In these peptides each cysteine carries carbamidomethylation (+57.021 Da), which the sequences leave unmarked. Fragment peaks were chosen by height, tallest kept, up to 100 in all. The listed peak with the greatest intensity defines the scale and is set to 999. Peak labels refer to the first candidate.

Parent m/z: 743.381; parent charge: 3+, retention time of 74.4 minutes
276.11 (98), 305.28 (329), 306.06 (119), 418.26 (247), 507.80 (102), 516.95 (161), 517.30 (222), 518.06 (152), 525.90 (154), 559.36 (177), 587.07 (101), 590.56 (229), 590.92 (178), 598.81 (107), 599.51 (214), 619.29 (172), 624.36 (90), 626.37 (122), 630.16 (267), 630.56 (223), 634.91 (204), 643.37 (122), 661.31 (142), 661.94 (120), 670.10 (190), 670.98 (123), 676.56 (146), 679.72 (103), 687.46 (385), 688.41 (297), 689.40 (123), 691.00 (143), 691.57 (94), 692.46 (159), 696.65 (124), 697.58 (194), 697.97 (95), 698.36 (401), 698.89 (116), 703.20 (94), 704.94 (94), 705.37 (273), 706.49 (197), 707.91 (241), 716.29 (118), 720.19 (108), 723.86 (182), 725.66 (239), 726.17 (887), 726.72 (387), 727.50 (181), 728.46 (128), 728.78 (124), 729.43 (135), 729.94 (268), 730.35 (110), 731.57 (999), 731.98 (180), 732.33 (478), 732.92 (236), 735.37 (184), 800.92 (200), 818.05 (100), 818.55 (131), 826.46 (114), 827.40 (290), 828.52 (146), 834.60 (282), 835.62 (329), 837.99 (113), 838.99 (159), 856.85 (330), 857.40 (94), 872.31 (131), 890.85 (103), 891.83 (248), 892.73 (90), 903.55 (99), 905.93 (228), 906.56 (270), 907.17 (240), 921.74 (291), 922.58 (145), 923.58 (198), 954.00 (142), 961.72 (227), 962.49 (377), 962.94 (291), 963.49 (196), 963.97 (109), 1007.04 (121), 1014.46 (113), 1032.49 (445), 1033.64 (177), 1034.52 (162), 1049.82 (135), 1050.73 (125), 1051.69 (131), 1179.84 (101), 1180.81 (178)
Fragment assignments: [(305.28, "y3"), (418.26, "y4"), (517.30, "y5"), (598.81, "y11++"), (630.56, "y6"), (670.10, "y13++"), (687.46, "y7"), (697.97, "b13++"), (705.37, "y14++"), (826.46, "y16++"), (834.60, "y8"), (856.85, "b16++"), (905.93, "b17++"), (921.74, "y9"), (922.58, "y9 M+1"), (962.49, "b18++"), (1032.49, "b10"), (1033.64, "b10 M+1")]
Possible sequences:
1) EFGDQELAAAFQSFGIVLSAK (99%)
Bonds covered: 11 of 20
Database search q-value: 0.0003
Precursor neutral mass: 2227.121 Da
Residues the ladder does not order: E1-Q5, E6-L7, F11-Q12, S19-K21

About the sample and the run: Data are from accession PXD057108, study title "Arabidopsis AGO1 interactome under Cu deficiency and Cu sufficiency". Sample organism: Arabidopsis thaliana. Experimental condition: strain: Col-0; material: seedlings; time: 12 days growth; extract: Strep-Tactin affinity purification of TST-AGO1 complexes. Proteins were digested with trypsin. Fragmentation: CID; instrument: Orbitrap Fusion. The fragment scans are low resolution (about ±0.5 m/z).